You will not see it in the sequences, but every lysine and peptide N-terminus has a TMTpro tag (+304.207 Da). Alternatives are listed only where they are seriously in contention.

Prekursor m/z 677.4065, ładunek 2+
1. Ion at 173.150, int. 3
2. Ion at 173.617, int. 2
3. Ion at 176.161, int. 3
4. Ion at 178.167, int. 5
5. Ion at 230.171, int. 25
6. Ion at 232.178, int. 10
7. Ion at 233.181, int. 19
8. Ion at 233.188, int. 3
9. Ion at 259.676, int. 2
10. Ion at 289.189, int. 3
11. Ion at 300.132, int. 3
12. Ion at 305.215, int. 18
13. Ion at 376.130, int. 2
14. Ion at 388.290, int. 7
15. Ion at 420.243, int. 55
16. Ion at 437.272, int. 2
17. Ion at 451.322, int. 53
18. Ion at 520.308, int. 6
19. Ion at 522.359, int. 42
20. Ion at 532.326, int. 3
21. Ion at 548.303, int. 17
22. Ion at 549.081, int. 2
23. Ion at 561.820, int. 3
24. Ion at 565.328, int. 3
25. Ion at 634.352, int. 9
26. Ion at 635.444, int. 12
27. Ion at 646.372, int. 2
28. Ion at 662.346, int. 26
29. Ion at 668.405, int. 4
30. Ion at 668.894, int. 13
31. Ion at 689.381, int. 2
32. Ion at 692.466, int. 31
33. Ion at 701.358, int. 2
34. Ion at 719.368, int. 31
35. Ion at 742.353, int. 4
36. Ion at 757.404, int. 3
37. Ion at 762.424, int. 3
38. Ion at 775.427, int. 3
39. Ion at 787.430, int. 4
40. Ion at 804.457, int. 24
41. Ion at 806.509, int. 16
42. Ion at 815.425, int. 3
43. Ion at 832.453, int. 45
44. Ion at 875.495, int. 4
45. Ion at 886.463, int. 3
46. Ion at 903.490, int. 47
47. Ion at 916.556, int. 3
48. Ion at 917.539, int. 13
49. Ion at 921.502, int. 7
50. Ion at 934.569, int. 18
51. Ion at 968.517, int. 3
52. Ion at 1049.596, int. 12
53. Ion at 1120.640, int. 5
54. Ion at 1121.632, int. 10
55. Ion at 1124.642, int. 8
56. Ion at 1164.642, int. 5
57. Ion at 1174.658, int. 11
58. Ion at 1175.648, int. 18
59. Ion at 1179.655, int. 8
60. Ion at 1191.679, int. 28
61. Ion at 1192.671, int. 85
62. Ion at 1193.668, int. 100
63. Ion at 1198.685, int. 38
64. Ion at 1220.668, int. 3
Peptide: DQNGLAK (confidence 0.99)
Modified residues: only the fixed ones
Elemental formula: C46[13C]14H102N12[15N]4O18
Calculated monoisotopic mass: 1352.7909 Da
Precursor error: +5.6 ppm
Matched intensity: 52%
Source protein: Heterogeneous nuclear ribonucleoprotein A0 (Hnrnpa0, Q9CX86)
Position in protein: 209-215
Organism: Mus musculus
Residues whose order the peaks leave open: none
Peaks accounted for: {"420.243": "b1", "451.322": "y1", "903.490": "b6", "832.453": "b5", "522.359": "y2", "719.368": "b4", "692.466": "y4", "662.346": "b3", "804.457": "a5", "934.569": "y6", "305.215": "intact tag", "548.303": "b2", "806.509": "y5", "917.539": "y6-17", "668.894": "precursor-17^2+", "635.444": "y3", "634.352": "a3", "520.308": "a2", "875.495": "a6", "668.405": "precursor-18^2+", "886.463": "b6-17", "815.425": "b5-17", "300.132": "int(QNG)", "701.358": "b4-18"}

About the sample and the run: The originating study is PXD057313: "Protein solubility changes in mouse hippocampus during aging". The sample material stems from Mus musculus. Experimental condition: run type: fraction series; material: hippocampus; fraction: 40. Protein cleavage by trypsin. MS instrument: Orbitrap Exploris 480 | fragmentation: HCD.